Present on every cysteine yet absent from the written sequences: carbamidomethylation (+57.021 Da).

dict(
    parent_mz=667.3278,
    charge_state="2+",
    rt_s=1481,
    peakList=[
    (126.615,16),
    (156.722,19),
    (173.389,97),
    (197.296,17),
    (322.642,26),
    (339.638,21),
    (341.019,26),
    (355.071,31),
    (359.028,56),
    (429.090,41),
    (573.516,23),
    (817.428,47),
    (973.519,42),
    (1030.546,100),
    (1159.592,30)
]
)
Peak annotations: 817.428 y7, 973.519 y9, 1030.546 y10, 1159.592 y11
Leading candidate: SSEGGVEIEEVAK
Confidence: 90%
Mods: none; Chemical formula: C55H92N14O24; Calculated monoisotopic mass: 1332.6409 Da; Mass error: +0.1 ppm; Share of listed intensity explained: 37%; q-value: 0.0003; Protein match: Succinate--CoA ligase [ADP-forming] subunit beta (sucC, A0A0D8FTE7); Protein positions: 118-130; Organism: Ferrimicrobium acidiphilum; Peptide ends: one end was not made by the enzyme; Residues whose order the peaks leave open: G5-V6, E7-K13

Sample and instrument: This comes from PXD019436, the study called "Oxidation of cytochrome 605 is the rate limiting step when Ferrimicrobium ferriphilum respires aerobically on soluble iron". Source organism: Ferrimicrobium acidiphilum DSM 19497. Cells lysed in 1% SDS with sonication, reduced with TCEP, alkylated with iodoacetamide, chloroform-methanol precipitated, trypsin digested, SepPak cleaned, basic reverse phase fractionated into 12 fractions; nano C18 LC on Orbitrap Fusion, DDA HCD. Sample conditions: run type: fraction series; strain: DSM 19497; material: cells; fraction: basic reverse phase fraction 12. Digest: trypsin. The instrument was Orbitrap Fusion, and the fragmentation method was HCD.